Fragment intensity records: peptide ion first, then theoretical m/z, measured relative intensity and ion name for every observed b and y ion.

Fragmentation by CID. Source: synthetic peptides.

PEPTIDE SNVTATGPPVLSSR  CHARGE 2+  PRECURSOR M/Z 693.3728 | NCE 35
202.082	2	b2
262.151	2	y2
301.151	8	b3
349.183	9	y3
402.198	8	b4
457.259	2	y9(2+)
462.267	12	y4
473.235	15	b5
492.777	1	y10(2+)
543.301	3	y11(2+)
574.283	25	b6
592.835	7	y12(2+)
631.305	32	b7
658.388	1	y6
755.441	100	y7
812.462	87	y8
913.510	77	y9
924.479	7	b10
984.547	25	y10
1037.563	7	b11
1085.595	29	y11
1124.595	3	b12
1184.663	2	y12
1211.627	2	b13

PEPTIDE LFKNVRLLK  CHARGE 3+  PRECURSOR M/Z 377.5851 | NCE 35
130.602	3	y2(2+)
147.113	4	y1
261.160	8	b2
371.750	6	y6(2+)
436.279	100	b7(2+)
492.821	8	b8(2+)
509.332	54	y8(2+)
742.493	6	y6
871.551	2	b7

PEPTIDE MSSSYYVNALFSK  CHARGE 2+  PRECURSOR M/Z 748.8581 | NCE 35
219.080	2	b2
234.145	5	y2
306.112	1	b3
381.213	29	y3
389.727	1	y7(2+)
393.144	3	b4
471.258	1	y8(2+)
494.297	15	y4
552.790	5	y9(2+)
556.207	12	b5
565.334	11	y5
596.306	2	y10(2+)
639.822	6	y11(2+)
679.377	49	y6
683.338	11	y12(2+)
719.271	10	b6
778.446	50	y7
818.339	8	b7
932.382	3	b8
941.509	100	y8
1003.419	7	b9
1104.572	31	y9
1116.503	15	b10
1191.604	14	y10
1263.571	8	b11
1278.636	20	y11
1350.604	3	b12
1365.668	6	y12

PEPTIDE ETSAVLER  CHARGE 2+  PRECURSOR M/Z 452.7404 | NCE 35
175.119	6	y1
231.098	2	b2
304.162	24	y2
337.695	4	y6(2+)
417.246	100	y3
488.235	2	b5
516.314	29	y4
587.351	4	y5
674.383	9	y6

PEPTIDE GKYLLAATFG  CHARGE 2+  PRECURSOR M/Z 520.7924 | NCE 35
186.124	3	b2
223.108	35	y2
324.155	25	y3
349.187	2	b3
395.193	57	y4
462.271	74	b4
466.230	65	y5
483.276	18	b9(2+)
492.282	14	y9(2+)
575.355	81	b5
579.314	34	y6
646.392	100	b6
692.398	3	y7
717.429	54	b7
818.477	32	b8
855.461	10	y8

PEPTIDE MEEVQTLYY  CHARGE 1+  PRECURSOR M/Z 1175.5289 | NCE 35
390.133	7	b3
458.229	2	y3
489.201	8	b4
559.276	1	y4
617.260	9	b5
687.335	6	y5
718.308	10	b6
786.403	5	y6
831.392	70	b7
915.446	1	y7
994.455	100	b8